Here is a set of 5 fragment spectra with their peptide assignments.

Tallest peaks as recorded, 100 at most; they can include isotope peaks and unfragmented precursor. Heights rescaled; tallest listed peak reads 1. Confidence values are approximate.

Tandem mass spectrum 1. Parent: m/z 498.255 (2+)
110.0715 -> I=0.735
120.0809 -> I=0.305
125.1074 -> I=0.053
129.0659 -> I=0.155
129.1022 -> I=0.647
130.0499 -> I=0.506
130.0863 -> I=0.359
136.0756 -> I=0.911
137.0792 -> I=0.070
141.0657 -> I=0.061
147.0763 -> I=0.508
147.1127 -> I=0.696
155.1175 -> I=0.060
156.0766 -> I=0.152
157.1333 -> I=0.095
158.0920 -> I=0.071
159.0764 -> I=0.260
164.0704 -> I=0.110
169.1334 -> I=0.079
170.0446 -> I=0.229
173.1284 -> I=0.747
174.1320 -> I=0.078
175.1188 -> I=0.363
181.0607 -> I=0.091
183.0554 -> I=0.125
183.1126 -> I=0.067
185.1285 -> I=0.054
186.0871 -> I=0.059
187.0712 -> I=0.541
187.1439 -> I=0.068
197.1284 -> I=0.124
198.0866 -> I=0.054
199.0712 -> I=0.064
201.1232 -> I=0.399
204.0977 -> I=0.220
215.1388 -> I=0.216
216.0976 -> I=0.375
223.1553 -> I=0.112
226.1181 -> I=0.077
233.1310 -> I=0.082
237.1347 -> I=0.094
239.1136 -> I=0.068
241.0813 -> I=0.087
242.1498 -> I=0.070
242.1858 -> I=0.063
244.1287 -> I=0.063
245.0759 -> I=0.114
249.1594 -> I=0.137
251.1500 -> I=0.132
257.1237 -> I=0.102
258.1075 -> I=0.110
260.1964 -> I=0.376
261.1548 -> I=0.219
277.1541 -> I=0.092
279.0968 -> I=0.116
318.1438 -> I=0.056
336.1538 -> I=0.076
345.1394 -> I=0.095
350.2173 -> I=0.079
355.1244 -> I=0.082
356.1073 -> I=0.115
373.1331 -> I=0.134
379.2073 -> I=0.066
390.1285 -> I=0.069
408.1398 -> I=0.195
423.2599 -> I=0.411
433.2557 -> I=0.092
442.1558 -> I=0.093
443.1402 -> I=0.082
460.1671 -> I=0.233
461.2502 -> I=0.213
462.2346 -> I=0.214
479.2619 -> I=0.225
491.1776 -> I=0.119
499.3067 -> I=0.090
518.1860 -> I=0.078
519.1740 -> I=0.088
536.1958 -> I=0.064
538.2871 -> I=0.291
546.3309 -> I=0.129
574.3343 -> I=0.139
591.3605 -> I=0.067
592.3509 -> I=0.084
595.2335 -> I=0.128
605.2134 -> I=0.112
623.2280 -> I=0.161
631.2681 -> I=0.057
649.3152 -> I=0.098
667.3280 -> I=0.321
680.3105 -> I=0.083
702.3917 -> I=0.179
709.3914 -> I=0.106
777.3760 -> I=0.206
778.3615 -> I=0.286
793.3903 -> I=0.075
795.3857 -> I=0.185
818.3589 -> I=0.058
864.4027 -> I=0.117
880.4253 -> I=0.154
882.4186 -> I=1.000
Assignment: ISQEDYLK - high
Modifications: none
Calculated mass: 994.4971 Da
Ions assigned: 147.1127 is y1+; 260.1964 is y2+; 423.2599 is y3+; 538.2871 is y4+; 667.3280 is y5+; 795.3857 is y6+; 882.4186 is y7+; 201.1232 is b2+; 129.1022 is y1-H2O+; 130.0863 is y1-NH3+; 242.1858 is y2-H2O+; 649.3152 is y5-H2O+; 777.3760 is y6-H2O+; 778.3615 is y6-NH3+; 864.4027 is y7-H2O+; 183.1126 is b2-H2O+; 173.1284 is a2+; 345.1394 is internal-SQE; 355.1244 is internal-QED-H2O; 373.1331 is internal-QED; 390.1285 is internal-EDY-H2O; 408.1398 is internal-EDY; 460.1671 is internal-SQED; 536.1958 is internal-QEDY; 136.0756 is immonium Y; 137.0792 is immonium Y isotope; 174.1320 is a2+ isotope

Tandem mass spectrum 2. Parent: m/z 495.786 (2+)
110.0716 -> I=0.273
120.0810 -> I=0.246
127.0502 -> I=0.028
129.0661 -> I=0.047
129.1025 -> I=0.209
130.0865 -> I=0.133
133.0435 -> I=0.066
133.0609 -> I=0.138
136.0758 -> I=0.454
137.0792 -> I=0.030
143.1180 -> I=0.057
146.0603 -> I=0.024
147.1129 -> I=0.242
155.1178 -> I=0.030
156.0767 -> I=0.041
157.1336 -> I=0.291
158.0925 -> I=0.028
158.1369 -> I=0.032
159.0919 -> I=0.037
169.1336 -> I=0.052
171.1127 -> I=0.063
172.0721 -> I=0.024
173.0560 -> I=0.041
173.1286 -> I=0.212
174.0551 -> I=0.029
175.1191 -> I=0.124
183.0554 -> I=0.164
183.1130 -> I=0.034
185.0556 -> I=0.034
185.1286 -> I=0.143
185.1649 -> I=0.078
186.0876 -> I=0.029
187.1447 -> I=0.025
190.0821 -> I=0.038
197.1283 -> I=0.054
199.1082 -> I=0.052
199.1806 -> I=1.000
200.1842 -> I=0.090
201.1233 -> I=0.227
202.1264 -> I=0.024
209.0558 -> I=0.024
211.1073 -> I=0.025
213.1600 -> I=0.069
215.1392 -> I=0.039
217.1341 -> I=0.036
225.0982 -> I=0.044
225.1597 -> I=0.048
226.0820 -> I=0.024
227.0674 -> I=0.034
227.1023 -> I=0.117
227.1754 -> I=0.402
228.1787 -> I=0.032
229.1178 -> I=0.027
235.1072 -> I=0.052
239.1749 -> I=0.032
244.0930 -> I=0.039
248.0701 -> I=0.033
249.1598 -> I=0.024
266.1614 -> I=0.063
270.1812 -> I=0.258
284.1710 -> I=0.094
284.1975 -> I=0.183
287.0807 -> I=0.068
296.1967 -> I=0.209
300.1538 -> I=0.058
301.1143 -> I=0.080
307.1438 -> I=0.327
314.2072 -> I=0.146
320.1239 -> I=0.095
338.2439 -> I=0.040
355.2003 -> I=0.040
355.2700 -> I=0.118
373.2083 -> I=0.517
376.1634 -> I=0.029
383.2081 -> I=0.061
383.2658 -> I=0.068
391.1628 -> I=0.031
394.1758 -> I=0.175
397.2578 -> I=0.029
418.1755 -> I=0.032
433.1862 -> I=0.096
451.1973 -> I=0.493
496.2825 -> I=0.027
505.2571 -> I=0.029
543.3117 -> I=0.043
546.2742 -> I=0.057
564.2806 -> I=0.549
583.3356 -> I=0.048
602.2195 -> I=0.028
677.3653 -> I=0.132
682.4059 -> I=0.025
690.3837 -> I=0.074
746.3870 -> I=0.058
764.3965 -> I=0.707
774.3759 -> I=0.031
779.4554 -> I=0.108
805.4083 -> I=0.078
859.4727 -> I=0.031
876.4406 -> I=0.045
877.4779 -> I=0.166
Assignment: ILSILGSC[Carbamidomethyl]K - high
Modifications: carbamidomethylation on C8
Calculated mass: 989.5580 Da
Ions assigned: 147.1129 is y1+; 307.1438 is y2+; 394.1758 is y3+; 451.1973 is y4+; 564.2806 is y5+; 677.3653 is y6+; 764.3965 is y7+; 877.4779 is y8+; 227.1754 is b2+; 314.2072 is b3+; 129.1025 is y1-H2O+; 130.0865 is y1-NH3+; 376.1634 is y3-H2O+; 433.1862 is y4-H2O+; 546.2742 is y5-H2O+; 746.3870 is y7-H2O+; 859.4727 is y8-H2O+; 296.1967 is b3-H2O+; 199.1806 is a2+; 143.1180 is internal-LG-CO; 171.1127 is internal-LG; 173.1286 is internal-LS-CO; 183.1130 is internal-LS-H2O; 201.1233 is internal-LS; 248.0701 is internal-SC[Carbamidomethyl]; 284.1975 is internal-ILG; 418.1755 is internal-LGSC[Carbamidomethyl]; 133.0435 is immonium C(cam); 200.1842 is a2+ isotope; 202.1264 is internal-LS isotope; 228.1787 is b2+ isotope

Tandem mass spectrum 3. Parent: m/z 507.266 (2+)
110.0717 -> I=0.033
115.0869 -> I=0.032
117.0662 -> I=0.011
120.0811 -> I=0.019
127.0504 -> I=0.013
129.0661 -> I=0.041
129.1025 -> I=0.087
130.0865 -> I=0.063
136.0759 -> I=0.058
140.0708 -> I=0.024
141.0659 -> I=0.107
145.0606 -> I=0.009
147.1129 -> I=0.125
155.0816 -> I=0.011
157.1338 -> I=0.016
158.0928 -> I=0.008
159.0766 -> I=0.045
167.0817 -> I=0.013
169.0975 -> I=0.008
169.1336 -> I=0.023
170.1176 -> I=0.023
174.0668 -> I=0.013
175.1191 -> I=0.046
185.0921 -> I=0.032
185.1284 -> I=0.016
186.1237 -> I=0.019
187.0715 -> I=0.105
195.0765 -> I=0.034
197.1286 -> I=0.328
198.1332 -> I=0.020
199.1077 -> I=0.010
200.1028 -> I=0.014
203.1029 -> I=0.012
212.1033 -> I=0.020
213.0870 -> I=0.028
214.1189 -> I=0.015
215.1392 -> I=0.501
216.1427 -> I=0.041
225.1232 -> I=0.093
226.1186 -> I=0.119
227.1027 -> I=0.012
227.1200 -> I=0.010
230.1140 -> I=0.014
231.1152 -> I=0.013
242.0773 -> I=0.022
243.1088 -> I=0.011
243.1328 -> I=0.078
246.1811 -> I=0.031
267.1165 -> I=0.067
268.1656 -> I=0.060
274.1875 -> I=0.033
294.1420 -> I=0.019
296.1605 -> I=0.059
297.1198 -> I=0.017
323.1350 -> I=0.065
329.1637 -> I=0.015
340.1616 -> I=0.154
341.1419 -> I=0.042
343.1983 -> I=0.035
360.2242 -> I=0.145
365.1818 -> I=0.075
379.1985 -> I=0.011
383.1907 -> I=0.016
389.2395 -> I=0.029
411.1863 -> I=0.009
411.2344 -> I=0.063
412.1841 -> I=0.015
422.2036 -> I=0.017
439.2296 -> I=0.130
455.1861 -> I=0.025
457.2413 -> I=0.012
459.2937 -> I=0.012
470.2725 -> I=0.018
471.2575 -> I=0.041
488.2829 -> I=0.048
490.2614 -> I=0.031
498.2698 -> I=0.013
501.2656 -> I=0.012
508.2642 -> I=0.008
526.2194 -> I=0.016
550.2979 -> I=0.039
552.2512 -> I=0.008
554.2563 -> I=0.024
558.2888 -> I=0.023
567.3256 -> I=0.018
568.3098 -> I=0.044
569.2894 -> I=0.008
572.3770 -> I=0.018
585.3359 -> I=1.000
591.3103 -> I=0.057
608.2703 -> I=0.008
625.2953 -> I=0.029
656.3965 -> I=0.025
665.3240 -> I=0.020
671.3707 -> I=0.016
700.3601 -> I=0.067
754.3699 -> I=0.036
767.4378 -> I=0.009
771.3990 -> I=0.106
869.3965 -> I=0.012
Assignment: ELADPQNVK - high
Modifications: none
Calculated mass: 1012.5189 Da
Ions assigned: 147.1129 is y1+; 246.1811 is y2+; 360.2242 is y3+; 488.2829 is y4+; 585.3359 is y5+; 700.3601 is y6+; 771.3990 is y7+; 243.1328 is b2+; 129.1025 is y1-H2O+; 130.0865 is y1-NH3+; 343.1983 is y3-NH3+; 470.2725 is y4-H2O+; 471.2575 is y4-NH3+; 568.3098 is y5-NH3+; 754.3699 is y7-NH3+; 225.1232 is b2-H2O+; 296.1605 is b3-H2O+; 411.1863 is b4-H2O+; 215.1392 is a2+; 157.1338 is internal-LA-CO; 159.0766 is internal-AD-CO; 185.0921 is internal-DP-CO; 185.1284 is internal-LA; 186.1237 is internal-NV-CO; 187.0715 is internal-AD; 213.0870 is internal-DP; 214.1189 is internal-NV; 226.1186 is internal-PQ; 243.1088 is internal-QN; 340.1616 is internal-PQN; 412.1841 is internal-ADPQ; 439.2296 is internal-PQNV; 455.1861 is internal-DPQN; 216.1427 is a2+ isotope; 227.1200 is internal-PQ isotope

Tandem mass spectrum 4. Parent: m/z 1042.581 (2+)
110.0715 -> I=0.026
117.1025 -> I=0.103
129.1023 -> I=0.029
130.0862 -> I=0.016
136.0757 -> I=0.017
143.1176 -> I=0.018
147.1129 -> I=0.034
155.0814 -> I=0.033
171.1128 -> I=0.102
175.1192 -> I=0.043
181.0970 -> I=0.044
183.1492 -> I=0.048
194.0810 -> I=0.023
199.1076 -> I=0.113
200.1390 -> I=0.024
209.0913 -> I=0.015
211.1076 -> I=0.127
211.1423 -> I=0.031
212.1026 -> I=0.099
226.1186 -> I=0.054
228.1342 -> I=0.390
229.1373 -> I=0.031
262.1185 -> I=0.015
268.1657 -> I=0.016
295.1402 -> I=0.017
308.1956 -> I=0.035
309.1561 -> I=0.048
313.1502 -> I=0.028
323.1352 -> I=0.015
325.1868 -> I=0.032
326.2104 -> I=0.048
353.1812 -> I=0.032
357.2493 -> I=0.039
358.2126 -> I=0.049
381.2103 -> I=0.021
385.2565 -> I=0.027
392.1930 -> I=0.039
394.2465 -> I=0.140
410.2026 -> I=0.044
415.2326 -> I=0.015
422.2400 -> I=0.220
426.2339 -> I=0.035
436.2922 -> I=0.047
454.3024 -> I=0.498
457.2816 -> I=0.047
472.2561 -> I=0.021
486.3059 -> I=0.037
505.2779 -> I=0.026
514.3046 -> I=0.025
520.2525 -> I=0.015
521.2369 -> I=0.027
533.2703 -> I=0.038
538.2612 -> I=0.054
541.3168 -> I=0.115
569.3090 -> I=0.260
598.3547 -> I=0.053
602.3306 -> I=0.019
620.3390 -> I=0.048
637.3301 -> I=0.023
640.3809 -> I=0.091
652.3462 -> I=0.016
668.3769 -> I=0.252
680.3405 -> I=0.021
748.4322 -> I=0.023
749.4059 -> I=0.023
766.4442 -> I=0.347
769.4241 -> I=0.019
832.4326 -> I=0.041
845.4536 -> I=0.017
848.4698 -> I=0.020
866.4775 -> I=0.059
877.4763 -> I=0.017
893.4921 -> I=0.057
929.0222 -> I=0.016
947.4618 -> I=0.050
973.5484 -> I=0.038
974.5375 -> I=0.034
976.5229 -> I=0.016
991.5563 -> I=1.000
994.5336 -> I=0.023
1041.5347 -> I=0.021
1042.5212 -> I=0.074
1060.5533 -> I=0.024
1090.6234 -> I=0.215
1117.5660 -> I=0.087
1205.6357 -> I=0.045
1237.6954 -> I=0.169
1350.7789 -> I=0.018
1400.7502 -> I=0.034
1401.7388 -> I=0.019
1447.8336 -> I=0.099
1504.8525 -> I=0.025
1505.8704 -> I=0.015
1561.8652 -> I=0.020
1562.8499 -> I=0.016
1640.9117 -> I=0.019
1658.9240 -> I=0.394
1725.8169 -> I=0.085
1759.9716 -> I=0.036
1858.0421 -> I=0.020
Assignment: VQPTPGGPIFVPQPAGSPPIK - high
Modifications: none
Calculated mass: 2083.1466 Da
Ions assigned: 147.1129 is y1+; 357.2493 is y3+; 454.3024 is y4+; 598.3547 is y6+; 766.4442 is y8+; 991.5563 is y10+; 1090.6234 is y11+; 1237.6954 is y12+; 1350.7789 is y13+; 1447.8336 is y14+; 1504.8525 is y15+; 1561.8652 is y16+; 1658.9240 is y17+; 1759.9716 is y18+; 929.0222 is y19++; 228.1342 is b2+; 325.1868 is b3+; 426.2339 is b4+; 637.3301 is b7+; 994.5336 is b10+; 129.1023 is y1-H2O+; 130.0862 is y1-NH3+; 436.2922 is y4-H2O+; 748.4322 is y8-H2O+; 877.4763 is y9-NH3+; 973.5484 is y10-H2O+; 974.5375 is y10-NH3+; 1640.9117 is y17-H2O+; 211.1076 is b2-NH3+; 505.2779 is b5-H2O+; 976.5229 is b10-H2O+; 200.1390 is a2+; 155.0814 is internal-PG; 171.1128 is internal-PT-CO; 181.0970 is internal-PT-H2O; 183.1492 is internal-PI-CO; 199.1076 is internal-PT; 211.1423 is internal-PI; 212.1026 is internal-PGG; 226.1186 is internal-QP; 268.1657 is internal-GPI; 308.1956 is internal-PPI; 309.1561 is internal-PGGP; 313.1502 is internal-TPGG; 353.1812 is internal-PTPG; 358.2126 is internal-PIF; 410.2026 is internal-PTPGG; 415.2326 is internal-GPIF; 422.2400 is internal-VPQP; 457.2816 is internal-PIFV; 472.2561 is internal-FVPQ; 538.2612 is internal-PQPAGS; 569.3090 is internal-PGGPIF; 229.1373 is b2+ isotope

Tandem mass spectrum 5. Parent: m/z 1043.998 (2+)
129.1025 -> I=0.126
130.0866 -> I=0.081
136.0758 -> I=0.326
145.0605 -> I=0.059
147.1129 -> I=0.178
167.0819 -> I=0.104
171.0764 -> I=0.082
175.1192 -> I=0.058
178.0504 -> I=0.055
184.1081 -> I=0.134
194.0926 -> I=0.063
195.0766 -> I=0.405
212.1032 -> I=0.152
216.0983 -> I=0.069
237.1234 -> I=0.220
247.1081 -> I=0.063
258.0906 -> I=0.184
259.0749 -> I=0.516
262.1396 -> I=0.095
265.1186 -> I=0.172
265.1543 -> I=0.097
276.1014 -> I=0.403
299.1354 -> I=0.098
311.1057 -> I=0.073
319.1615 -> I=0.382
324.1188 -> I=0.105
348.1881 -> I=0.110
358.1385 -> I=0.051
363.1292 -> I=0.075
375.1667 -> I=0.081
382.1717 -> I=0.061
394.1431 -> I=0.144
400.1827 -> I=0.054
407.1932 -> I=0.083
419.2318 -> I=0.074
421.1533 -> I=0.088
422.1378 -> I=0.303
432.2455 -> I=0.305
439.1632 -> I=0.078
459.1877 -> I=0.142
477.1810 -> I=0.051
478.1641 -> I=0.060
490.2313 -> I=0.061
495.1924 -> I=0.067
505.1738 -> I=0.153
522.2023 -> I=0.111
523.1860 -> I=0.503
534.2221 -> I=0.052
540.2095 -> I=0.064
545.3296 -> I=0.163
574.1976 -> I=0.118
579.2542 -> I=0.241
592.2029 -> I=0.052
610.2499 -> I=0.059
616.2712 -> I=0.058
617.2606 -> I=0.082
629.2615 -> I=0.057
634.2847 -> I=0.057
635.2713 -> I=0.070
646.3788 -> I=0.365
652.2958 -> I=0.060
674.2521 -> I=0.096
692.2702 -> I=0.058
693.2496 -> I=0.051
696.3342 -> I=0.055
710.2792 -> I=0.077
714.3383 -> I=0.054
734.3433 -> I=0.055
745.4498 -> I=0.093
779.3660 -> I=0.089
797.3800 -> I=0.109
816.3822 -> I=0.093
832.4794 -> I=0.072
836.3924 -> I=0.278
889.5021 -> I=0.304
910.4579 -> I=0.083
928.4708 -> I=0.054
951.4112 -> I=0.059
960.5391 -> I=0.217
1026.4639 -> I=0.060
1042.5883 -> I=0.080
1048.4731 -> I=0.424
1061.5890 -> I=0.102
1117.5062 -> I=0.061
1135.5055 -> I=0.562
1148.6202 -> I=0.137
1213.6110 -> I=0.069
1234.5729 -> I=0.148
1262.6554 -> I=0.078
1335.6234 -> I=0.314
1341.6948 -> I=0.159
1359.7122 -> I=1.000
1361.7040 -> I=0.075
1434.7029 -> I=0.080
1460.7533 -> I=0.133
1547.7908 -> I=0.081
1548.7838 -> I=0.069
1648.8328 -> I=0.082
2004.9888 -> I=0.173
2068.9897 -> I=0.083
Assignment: QM[Oxidation]YTSTPNSTAGSVTLLGDK - high
Modifications: oxidation on M2
Calculated mass: 2085.9889 Da
Ions assigned: 147.1129 is y1+; 262.1396 is y2+; 319.1615 is y3+; 432.2455 is y4+; 545.3296 is y5+; 646.3788 is y6+; 745.4498 is y7+; 832.4794 is y8+; 889.5021 is y9+; 960.5391 is y10+; 1061.5890 is y11+; 1148.6202 is y12+; 1262.6554 is y13+; 1359.7122 is y14+; 1460.7533 is y15+; 1547.7908 is y16+; 1648.8328 is y17+; 276.1014 is b2+; 439.1632 is b3+; 540.2095 is b4+; 129.1025 is y1-H2O+; 130.0866 is y1-NH3+; 1341.6948 is y14-H2O+; 212.1032 is b2-CH4SO+; 258.0906 is b2-H2O+; 259.0749 is b2-NH3+; 375.1667 is b3-CH4SO+; 421.1533 is b3-H2O+; 422.1378 is b3-NH3+; 522.2023 is b4-H2O+; 523.1860 is b4-NH3+; 710.2792 is b6-H2O+; 145.0605 is internal-GS; 216.0983 is internal-AGS; 237.1234 is internal-YT-CO; 247.1081 is internal-YT-H2O; 265.1186 is internal-YT; 299.1354 is internal-PNS; 311.1057 is internal-M[Oxidation]Y; 400.1827 is internal-STPN; 136.0758 is immonium Y; 1548.7838 is y16+ isotope

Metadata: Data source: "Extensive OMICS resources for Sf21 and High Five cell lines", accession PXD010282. Species listed for the study: Spodoptera frugiperda and Trichoplusia ni. The enzyme used for digestion was trypsin. Charge deconvolution was applied to those fragments whose charge was readable.